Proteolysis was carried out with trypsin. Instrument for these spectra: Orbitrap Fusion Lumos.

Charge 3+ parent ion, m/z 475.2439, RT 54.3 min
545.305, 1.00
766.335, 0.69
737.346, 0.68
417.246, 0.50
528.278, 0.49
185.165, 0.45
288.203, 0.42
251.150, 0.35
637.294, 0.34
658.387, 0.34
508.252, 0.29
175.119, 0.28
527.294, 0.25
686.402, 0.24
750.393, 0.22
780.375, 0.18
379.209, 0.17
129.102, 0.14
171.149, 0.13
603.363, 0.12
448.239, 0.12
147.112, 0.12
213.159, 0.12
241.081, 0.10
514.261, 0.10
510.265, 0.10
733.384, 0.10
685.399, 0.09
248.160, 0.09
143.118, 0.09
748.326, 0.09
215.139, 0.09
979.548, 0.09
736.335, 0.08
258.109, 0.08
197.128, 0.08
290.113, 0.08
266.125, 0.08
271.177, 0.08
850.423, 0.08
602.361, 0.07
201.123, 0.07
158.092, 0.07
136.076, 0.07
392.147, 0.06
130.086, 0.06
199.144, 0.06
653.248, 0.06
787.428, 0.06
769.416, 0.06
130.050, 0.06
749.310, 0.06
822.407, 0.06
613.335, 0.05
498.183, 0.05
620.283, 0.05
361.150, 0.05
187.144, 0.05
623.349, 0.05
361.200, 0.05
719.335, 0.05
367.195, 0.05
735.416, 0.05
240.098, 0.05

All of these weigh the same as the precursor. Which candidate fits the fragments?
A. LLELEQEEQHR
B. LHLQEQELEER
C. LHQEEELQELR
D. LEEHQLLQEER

Which one? C, LHQEEELQELR. The b and y ions that match come to 1 for A, 2 for B, 11 for C and 3 for D.

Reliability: 99%
Identified fragments: y1 at 175.12; y2 at 288.20; y3 at 417.25; y4 at 545.31; y5 at 658.39; y6 at 787.43; b2 at 251.15; b3 at 379.21; b4 at 508.25; b5 at 637.29; b6 at 766.34; y1-NH3 at 158.09; y2-NH3 at 271.18; y4-H2O at 527.29; y4-NH3 at 528.28; y6-H2O at 769.42; y8-H2O²⁺ at 514.26; b3-H2O at 361.20; b6-H2O at 748.33; b6-NH3 at 749.31; int QE-H2O at 240.10; int QE at 258.11; int HQ at 266.13